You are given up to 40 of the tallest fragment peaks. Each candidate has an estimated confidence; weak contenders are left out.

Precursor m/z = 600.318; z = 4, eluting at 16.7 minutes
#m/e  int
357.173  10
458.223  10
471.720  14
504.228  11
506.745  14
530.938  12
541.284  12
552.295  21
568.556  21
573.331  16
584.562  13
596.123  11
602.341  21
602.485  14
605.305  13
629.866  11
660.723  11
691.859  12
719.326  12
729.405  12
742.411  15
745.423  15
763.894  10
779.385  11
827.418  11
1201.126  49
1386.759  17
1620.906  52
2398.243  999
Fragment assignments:
506.745,b9²⁺
729.405,y12²⁺
742.411,y19³⁺
745.423,y6
827.418,b14²⁺
1386.759,y11
1620.906,y13
2398.243,prec
Best hit: (+42.01)-MGKGSFKYAWVLDKLKAERE, probability 0.30
Measured neutral mass: 2397.243 Da

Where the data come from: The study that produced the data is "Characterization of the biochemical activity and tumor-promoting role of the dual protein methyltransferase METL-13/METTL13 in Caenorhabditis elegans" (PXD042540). Biological source: Caenorhabditis elegans. The study tests whether the C. elegans METTL13 ortholog METL-13 methylates elongation factor EEF-1A at the N-terminal G2 and at K55, as the human enzyme does. EEF-1A was enriched from wild-type and metl-13(tm6870) mutant worm extracts, and its methylation was measured by LC-MS/MS. The protease here was Glu-C.